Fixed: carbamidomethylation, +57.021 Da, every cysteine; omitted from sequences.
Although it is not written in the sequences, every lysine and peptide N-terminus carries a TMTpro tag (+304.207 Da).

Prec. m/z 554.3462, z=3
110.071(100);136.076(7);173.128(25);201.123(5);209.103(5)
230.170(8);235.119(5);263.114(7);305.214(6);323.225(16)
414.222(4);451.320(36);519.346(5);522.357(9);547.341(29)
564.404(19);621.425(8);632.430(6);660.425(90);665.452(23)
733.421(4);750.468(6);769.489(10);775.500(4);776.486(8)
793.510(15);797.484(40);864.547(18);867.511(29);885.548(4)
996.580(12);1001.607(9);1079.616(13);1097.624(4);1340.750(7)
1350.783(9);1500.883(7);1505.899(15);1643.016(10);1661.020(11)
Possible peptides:
1) EILHAQTLK | 99%
Molecular formula: C63[13C]14H131N15[15N]4O20 | Monoisotopic mass: 1660.0169 Da | Share of listed intensity explained: 71% | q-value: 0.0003 | Organism: Rattus norvegicus
Peaks accounted for:
110.071 imm. H
209.103 int HA
305.214 tag ion
451.320 y1+
519.346 a2+
547.341 b2+
564.404 y2+
632.430 a3+
660.425 b3+
665.452 y3+
769.489 a4+
775.500 y4-H2O+
776.486 y4-NH3+
793.510 y4+
797.484 b4+
864.547 y5+
996.580 b6+
1001.607 y6+
1079.616 b7-H2O+
1097.624 b7+
1661.020 p+

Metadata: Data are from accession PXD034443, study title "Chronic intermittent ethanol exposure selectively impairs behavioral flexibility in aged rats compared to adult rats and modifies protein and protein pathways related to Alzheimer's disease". The origin of the sample is Rattus norvegicus. Conditions of this sample: material: hippocampus; time: young adult (8 weeks old at start); tmt mix: ethanol gavage and water gavage rats; fraction: 8. Cleavage enzyme: trypsin. Instrument: Q Exactive HF.